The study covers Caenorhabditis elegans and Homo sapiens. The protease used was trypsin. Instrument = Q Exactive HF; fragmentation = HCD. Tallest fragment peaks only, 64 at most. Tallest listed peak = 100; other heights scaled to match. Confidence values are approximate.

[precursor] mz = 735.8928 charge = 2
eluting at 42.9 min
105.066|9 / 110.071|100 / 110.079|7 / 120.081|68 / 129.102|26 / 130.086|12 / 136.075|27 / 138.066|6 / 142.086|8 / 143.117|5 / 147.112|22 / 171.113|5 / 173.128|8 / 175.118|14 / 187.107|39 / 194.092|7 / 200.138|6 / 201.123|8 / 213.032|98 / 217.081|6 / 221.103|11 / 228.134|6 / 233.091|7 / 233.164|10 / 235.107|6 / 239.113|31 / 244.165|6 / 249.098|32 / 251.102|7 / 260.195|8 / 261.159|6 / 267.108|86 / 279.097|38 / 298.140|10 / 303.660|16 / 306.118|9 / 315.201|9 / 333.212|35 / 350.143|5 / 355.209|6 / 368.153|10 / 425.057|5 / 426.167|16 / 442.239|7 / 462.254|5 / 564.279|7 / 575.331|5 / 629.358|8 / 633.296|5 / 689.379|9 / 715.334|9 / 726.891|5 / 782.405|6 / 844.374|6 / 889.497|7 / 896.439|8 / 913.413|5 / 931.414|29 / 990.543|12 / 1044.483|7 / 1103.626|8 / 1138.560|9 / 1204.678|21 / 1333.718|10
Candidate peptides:
1. HETLTSLNLEK(cm)K: 0.75
Precursor neutral mass: 1469.771 Da
Assignments:
imm H: 110.071
y1-H2O: 129.102
y1-NH3: 130.086
y1: 147.112
internal-SL-CO: 173.128
internal-LN-CO: 200.138
internal-SL: 201.123
internal-LN: 228.134
a2: 239.113
b2-H2O: 249.098
b2: 267.108
y2-H2O: 315.201
y2: 333.212
b3-H2O: 350.143
b3: 368.153
y3: 462.254
b5-H2O: 564.279
y4: 575.331
y5: 689.379
parent-H2O^2+: 726.891
b7: 782.405
y7: 889.497
b8: 896.439
y8: 990.543
y9: 1103.626
b10: 1138.560
y10: 1204.678
y11: 1333.718